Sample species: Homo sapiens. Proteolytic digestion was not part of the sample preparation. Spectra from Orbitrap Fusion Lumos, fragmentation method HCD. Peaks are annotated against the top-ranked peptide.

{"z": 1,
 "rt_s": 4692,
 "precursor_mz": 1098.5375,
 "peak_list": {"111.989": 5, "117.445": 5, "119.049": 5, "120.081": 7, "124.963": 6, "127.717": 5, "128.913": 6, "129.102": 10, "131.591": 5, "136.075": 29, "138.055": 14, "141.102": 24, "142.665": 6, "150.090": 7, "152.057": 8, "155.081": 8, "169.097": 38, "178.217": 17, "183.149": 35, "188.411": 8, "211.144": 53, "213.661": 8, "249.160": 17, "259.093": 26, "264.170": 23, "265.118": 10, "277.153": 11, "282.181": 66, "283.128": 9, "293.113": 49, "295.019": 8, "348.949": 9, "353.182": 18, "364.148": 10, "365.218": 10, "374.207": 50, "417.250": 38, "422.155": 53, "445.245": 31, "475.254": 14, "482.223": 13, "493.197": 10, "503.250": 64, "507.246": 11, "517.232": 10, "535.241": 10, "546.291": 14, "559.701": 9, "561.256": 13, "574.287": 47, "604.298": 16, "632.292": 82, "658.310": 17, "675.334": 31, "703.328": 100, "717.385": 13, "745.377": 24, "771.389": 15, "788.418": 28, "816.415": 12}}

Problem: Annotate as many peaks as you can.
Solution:
  283.13 y2 +TY
  169.10 b2 +AP
  282.18 b3 +L
  445.25 b4 +Y
  574.29 b5 +E
  703.33 b6 +E
  816.42 b7 +I
  265.12 y2-H2O
  507.25 y4-H2O
  141.10 a2
  417.25 a4
  546.29 a5
  675.33 a6
  788.42 a7
  374.21 int. PLY
  422.16 int. YEE
  503.25 int. PLYE
  535.24 int. LYEE
  632.29 int. PLYEE
  745.38 int. PLYEEI
  136.08 imm. Y

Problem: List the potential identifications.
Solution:
1) APLYEEITY [0.99]

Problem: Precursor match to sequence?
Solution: Calc. m/z 1098.5354, error +1.9 ppm.

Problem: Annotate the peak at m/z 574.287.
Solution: The identity of the m/z 574.287 peak is b5: the first 5 residues (APLYE), charge 1+.

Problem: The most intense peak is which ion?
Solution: The ion observed at m/z 703.328 is b6. It represents the first 6 residues (APLYEE), charge 1+.